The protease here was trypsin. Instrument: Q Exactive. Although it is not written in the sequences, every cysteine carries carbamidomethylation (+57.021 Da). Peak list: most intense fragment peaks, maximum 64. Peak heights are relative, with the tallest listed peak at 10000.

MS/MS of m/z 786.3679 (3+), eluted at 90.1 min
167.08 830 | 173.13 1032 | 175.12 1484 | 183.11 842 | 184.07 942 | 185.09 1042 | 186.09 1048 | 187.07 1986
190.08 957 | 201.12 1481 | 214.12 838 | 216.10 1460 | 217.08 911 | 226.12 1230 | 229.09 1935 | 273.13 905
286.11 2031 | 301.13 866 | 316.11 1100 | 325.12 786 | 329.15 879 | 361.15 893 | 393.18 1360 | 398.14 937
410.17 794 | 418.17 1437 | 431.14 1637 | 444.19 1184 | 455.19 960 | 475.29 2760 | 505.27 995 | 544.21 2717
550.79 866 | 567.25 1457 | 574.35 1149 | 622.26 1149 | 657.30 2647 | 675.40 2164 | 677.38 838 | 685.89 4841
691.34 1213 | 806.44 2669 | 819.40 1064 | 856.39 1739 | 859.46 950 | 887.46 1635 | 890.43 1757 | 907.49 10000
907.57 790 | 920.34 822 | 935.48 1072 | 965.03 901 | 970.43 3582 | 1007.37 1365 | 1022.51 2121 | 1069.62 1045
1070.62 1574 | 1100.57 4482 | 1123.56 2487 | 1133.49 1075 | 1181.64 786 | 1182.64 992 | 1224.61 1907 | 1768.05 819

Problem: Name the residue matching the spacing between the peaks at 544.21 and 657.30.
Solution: The spacing comes out at 113.09. That corresponds to leucine or isoleucine (L/I), residue mass 113.08.

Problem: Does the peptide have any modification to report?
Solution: Nope.

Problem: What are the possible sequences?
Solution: HYDQLQANYTTSEMTVSQLK
Confidence in the match: highly likely

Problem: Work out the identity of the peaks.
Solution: {"b8": 970.43, "y4": 475.29, "b4": 544.21, "y7": 806.44, "b5": 657.30, "y10": 1123.56, "y6": 675.40, "y9": 1022.51, "y11": 1224.61, "b7": 856.39, "b9++": 567.25, "b6++": 393.18, "y5": 574.35, "b9": 1133.49, "y8": 935.48, "b3-H2O": 398.14, "a2": 273.13, "b5++": 329.15, "b2": 301.13}

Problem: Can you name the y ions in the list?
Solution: y4, y5, y6, y7, y8, y9, y10 and y11.

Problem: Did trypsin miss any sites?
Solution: None present.